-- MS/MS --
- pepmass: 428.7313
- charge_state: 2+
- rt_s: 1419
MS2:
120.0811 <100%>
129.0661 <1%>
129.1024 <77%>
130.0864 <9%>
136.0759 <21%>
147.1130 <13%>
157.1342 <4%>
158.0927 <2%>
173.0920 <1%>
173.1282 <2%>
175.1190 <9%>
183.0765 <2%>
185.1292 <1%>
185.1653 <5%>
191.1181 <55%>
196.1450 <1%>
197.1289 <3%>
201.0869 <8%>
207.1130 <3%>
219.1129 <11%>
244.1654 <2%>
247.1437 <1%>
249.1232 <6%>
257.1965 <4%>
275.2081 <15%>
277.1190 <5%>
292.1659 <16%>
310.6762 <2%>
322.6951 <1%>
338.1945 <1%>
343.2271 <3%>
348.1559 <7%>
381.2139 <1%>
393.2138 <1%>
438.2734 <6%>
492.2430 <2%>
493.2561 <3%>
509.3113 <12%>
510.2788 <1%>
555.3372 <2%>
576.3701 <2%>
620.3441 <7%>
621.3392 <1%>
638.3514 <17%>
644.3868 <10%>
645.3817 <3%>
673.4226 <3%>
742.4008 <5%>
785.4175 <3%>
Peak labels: 147.1130: y1 +K, 275.2081: y2 +K, 438.2734: y3 +Y, 509.3113: y4 +A, 638.3514: y5 +E, 785.4175: y6 +F, 393.2138: y6++, 219.1129: b2 +AF, 348.1559: b3 +E, 129.1024: y1-H2O, 130.0864: y1-NH3, 257.1965: y2-H2O, 620.3441: y5-H2O, 310.6762: y5-H2O++, 191.1181: a2, 173.0920: int(EA-CO), 183.0765: int(EA-H2O), 201.0869: int(EA), 249.1232: int(FE-CO), 277.1190: int(FE), 292.1659: int(YK), 492.2430: int(EAYK), 120.0811: immonium F, 136.0759: immonium Y
Possible sequences:
#1 AFEAYKK [near certain]
Modified residues: none | Formula: C41H61N9O11 | Calculated mass: 855.4491 Da | Matched intensity: 85% | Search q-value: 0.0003 | Protein match: Conserved domain protein (TDE_1919, Q73LE6) | Taxon: Treponema denticola | Precursor neutral mass: 855.448 Da | Order taken from the database: none

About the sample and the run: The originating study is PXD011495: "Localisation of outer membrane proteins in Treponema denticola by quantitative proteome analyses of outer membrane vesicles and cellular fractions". The sample derives from Treponema denticola ATCC 35405. Recorded for this sample: strain: ATCC 35405. The proteins underwent trypsin digestion. Measured on Q Exactive.